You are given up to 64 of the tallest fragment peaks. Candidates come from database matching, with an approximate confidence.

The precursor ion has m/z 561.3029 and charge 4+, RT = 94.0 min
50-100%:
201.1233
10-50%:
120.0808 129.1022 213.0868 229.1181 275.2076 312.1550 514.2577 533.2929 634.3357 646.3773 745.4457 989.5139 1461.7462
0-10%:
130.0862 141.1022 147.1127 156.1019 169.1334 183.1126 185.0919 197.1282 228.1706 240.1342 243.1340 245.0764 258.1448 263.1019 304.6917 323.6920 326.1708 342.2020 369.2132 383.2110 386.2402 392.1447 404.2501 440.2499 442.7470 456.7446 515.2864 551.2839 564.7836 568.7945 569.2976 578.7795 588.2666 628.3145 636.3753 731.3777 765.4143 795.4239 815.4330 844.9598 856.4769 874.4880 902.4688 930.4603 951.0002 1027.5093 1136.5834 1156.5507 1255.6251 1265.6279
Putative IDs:
#1 DIIPDVKPVEFDEVIEEKK, 0.99
Mods: none
Calculated mass: 2241.1780 Da
Precursor error: +2.0 ppm
Backbone bonds with an ion: 16 of 18
Measured neutral mass: 2241.182 Da
Residues whose order the peaks leave open: D1-I2, P8-V9
What each peak is:
201.1233: a2
229.1181: b2
129.1022: y1-H2O
646.3773: y5
213.0868: internal-PD
120.0808: immonium F
533.2929: y4
634.3357: y16(3+)
745.4457: y6
312.1550: internal-PDV
1461.7462: y12
989.5139: y8
275.2076: y2
731.3777: y12(2+)
874.4880: y7
169.1334: internal-PV-CO
1136.5834: y9
795.4239: y13(2+)
1265.6279: y10
147.1127: y1
404.2501: y3
440.2499: internal-PDVK
326.1708: internal-IPD
951.0002: y16(2+)
185.0919: internal-PD-CO
245.0764: internal-DE
342.2020: b3
902.4688: y15(2+)
197.1282: internal-PV
386.2402: y3-H2O
515.2864: y4-H2O
323.6920: y5(2+)
588.2666: internal-PVEFD
636.3753: internal-PDVKPV
228.1706: internal-VK
844.9598: y14(2+)
258.1448: y4-H2O(2+)
263.1019: internal-FD
856.4769: y7-H2O
130.0862: y1-NH3
569.2976: y9(2+) isotope
392.1447: internal-EFD
568.7945: y9(2+)
243.1340: internal-IE

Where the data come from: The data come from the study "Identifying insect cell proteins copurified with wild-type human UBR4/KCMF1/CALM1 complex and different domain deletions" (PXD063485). Material from Trichoplusia ni was analysed. Conditions of this sample: strain: High Five cells; material: purified recombinant human UBR4/KCMF1/CALM1 complex with copurified insect proteins; extract: HisTrap affinity and size-exclusion purification. Digestion was done with trypsin. Instrument = Orbitrap Exploris 480; fragmentation = HCD.